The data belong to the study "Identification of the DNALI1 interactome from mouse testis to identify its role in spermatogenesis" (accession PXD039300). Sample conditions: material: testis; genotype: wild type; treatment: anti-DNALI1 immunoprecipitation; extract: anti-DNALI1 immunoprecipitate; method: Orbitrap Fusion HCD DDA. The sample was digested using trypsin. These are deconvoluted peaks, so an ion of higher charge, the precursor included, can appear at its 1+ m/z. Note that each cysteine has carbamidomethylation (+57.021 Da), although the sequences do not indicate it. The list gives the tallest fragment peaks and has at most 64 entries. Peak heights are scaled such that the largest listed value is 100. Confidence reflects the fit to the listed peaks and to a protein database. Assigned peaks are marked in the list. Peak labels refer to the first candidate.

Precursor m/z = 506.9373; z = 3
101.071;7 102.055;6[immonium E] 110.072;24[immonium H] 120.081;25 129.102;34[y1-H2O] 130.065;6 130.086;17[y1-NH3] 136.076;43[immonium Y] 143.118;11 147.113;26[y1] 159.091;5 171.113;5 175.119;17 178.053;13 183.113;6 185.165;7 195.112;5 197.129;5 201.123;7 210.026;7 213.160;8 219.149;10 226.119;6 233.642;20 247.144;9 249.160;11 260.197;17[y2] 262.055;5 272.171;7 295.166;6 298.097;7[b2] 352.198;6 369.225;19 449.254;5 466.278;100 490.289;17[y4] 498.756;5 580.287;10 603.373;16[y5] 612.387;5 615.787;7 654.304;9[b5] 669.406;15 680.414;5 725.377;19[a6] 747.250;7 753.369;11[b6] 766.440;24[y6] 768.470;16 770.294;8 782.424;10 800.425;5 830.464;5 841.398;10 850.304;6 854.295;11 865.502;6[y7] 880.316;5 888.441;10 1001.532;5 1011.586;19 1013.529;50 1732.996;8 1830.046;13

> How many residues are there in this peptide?
It contains 12 residues.

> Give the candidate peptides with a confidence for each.
HCKVEVYLTELK
Match confidence: 0.99